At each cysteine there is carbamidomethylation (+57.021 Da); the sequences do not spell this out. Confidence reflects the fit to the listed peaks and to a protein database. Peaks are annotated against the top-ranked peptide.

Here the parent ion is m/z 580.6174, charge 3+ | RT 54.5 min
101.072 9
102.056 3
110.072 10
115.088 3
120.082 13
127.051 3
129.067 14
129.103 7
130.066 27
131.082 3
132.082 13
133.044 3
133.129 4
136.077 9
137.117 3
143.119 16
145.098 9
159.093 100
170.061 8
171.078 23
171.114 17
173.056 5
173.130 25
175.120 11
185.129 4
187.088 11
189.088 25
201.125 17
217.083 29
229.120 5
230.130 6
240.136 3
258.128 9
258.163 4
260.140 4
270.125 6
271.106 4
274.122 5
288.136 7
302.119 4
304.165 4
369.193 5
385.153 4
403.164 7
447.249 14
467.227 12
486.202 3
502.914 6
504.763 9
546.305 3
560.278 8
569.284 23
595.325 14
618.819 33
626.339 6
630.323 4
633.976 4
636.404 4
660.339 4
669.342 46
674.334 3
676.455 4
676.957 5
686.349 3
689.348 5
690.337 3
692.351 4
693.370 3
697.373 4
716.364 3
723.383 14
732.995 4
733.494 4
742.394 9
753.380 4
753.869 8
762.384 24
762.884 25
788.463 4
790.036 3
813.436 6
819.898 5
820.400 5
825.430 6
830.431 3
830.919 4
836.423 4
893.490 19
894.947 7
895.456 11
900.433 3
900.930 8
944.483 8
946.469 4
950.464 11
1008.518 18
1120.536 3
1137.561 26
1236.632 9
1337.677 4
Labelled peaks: 175.120 y1 +R | 304.165 y2 +E | 467.227 y3 +Y | 595.325 y4 +K | 723.383 y5 +Q | 893.490 y7 +GL | 447.249 y7²⁺ | 1008.518 y8 +D | 504.763 y8²⁺ | 1137.561 y9 +E | 569.284 y9²⁺ | 1236.632 y10 +V | 618.819 y10²⁺ | 1337.677 y11 +T | 669.342 y11²⁺ | 762.384 y12²⁺ +W | 819.898 y13²⁺ +D | 217.083 b2 +TD | 403.164 b3 +W | 1120.536 y9-NH3 | 560.278 y9-H2O²⁺ | 660.339 y11-H2O²⁺ | 753.380 y12-H2O²⁺ | 753.869 y12-NH3²⁺ | 385.153 b3-H2O | 486.202 b4-H2O | 189.088 a2 | 143.119 int(GL-CO) | 171.114 int(GL) | 173.056 int(DG) | 173.130 int(TV-CO) | 201.125 int(TV) | 229.120 int(VE) | 260.140 int(WT-CO) | 270.125 int(WT-H2O) | 288.136 int(WT) | 101.072 imm Q | 102.056 imm E | 136.077 imm Y | 159.093 imm W | 762.884 y12²⁺ M+1 | 820.400 y13²⁺ M+1
Likeliest peptide: TDWTVEDGLQKYER
Probability correct: 99%
PTMs: none | Formula: C76H114N20O27 | Monoisotopic mass: 1738.8162 Da | Explained intensity: 64% | Cleavages seen: 12 of 13 | Organism: Homo sapiens | Order not shown by the fragments: G8-L9

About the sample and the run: Sample species: Homo sapiens. Sample conditions: extract: whole proteome; method: triplex SILAC (light/medium/heavy), basic reversed-phase fractionation, Q Exactive; silac mix: light DMSO, medium lenalidomide 1 uM, heavy lenalidomide 10 uM; fraction: 17. The sample was digested using trypsin. Fragmentation | HCD.